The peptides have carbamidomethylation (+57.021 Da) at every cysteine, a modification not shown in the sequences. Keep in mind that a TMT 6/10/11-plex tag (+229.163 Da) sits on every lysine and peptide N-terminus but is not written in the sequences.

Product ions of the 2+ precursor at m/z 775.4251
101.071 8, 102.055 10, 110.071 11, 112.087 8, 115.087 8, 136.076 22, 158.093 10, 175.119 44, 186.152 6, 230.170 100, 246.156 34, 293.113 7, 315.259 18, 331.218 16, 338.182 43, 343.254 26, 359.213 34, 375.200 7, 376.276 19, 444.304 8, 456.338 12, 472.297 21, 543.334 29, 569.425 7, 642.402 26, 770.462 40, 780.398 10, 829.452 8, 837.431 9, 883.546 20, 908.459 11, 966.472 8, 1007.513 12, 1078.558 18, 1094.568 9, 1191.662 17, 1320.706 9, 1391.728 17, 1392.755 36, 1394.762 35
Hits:
1. ELAVQIYEEAR | very high, 99%
Mods: only the fixed ones; Chemical formula: C66[13C]4H113N16[15N]O22; Theoretical neutral mass: 1548.8351 Da; Share of listed intensity explained: 60%; Bond coverage: 9 of 10; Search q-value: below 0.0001; Precursor neutral mass: 1548.836 Da; Residues the ladder does not order: Y7-E8
Marked peaks: y1 +R at 175.119; y2 +A at 246.156; y3 +E at 375.200; y8 at 1007.513; y9 +A at 1078.558; b1 +E at 359.213; b2 +L at 472.297; b3 +A at 543.334; b4 +V at 642.402; b5 +Q at 770.462; b6 +I at 883.546; y1-NH3 at 158.093; a1 at 331.218; a2 at 444.304; internal-YE at 293.113; imm. Q at 101.071; imm. E at 102.055; imm. R-NH3 at 112.087; imm. Y at 136.076; tag ion at 230.170

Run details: Origin (species): Rattus norvegicus. RIPA lysis, TCEP reduction, iodoacetamide alkylation, methanol/chloroform precipitation, trypsin/LysC digestion, TMT10plex labelling and pooling, TiO2 phosphopeptide enrichment; nano RP-LC MS/MS on an LTQ Orbitrap Elite with C18 PepMap columns. The sample: strain: INS-1E; material: cell lysate; medium: Krebs-Ringer bicarbonate HEPES buffer; multiplexed conditions: high glucose 16.7 mM and low glucose 2.5 mM at 5, 30 and 60 min. The digest was prepared with trypsin. Instrument: LTQ Orbitrap Elite.